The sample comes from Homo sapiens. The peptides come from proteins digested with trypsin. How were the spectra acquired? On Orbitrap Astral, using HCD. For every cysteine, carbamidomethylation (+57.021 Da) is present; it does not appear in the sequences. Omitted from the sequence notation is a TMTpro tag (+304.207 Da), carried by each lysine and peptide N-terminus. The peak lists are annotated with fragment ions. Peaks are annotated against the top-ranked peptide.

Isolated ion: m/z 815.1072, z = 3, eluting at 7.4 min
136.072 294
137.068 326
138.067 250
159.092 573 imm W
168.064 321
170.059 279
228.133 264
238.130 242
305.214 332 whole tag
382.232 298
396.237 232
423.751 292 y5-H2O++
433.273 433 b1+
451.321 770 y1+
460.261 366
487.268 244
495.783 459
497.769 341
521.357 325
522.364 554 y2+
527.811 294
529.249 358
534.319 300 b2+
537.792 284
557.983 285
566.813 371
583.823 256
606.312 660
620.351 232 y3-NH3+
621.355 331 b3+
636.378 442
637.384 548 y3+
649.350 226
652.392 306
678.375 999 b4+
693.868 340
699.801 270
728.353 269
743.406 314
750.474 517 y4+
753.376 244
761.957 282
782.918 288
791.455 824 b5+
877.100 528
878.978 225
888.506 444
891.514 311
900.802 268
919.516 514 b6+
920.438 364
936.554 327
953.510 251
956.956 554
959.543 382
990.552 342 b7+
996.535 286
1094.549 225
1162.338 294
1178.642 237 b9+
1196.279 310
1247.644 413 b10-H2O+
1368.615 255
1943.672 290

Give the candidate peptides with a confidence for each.
QTSGLQATSSWQNLDAK
Confidence in the match: 0.99

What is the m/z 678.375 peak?
The identity of the m/z 678.375 peak is b4+: the first 4 residues (QTSG), charge 1+.